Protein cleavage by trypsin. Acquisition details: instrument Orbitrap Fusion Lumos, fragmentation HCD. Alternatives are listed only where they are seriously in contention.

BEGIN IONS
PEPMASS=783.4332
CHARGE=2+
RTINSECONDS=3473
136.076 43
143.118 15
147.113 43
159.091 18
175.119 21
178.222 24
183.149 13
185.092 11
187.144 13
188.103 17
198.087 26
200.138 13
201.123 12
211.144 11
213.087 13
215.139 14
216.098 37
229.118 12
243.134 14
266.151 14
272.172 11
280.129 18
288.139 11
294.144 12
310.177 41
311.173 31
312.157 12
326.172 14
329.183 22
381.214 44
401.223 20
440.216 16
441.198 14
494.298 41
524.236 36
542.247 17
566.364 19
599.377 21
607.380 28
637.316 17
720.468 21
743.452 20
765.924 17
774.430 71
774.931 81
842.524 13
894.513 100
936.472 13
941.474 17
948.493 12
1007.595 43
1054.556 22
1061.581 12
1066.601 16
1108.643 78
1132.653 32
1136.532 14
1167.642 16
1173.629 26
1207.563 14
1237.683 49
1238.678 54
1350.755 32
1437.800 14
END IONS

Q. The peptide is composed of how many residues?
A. The peptide has 13 residues.

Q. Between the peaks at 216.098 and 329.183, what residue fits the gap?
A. Taking the difference yields 113.085, in agreement with leucine or isoleucine (L/I), residue mass 113.084.

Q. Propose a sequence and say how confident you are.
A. QSLETIC[Propionamide]LLLAYK (90%)

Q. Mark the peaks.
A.
136.076,imm(Y)
147.113,y1
187.144,int(TI-CO)
188.103,a2
198.087,b2-H2O
201.123,int(SL)
215.139,int(TI)
216.098,b2
243.134,int(LE)
288.139,int(IC[Propionamide])
310.177,y2
311.173,b3-H2O
312.157,b3-NH3
329.183,b3
381.214,y3
401.223,int(IC[Propionamide]L)
440.216,b4-H2O
441.198,b4-NH3
494.298,y4
542.247,b5-NH3
607.380,y5
720.468,y6
774.430,p-H2O²⁺
774.931,p-NH3²⁺
894.513,y7
941.474,b8-H2O
1007.595,y8
1054.556,b9-H2O
1108.643,y9
1167.642,b10-H2O
1237.683,y10
1238.678,b11-H2O
1350.755,y11
1437.800,y12

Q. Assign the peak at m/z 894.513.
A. m/z 894.513: y7, the last 7 residues (CLLLAYK), charge 1+.

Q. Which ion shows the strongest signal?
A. The identity of the m/z 894.513 peak is y7: the last 7 residues (CLLLAYK), charge 1+.

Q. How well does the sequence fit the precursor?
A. A theoretical m/z of 783.4340 puts the error at -1.0 ppm.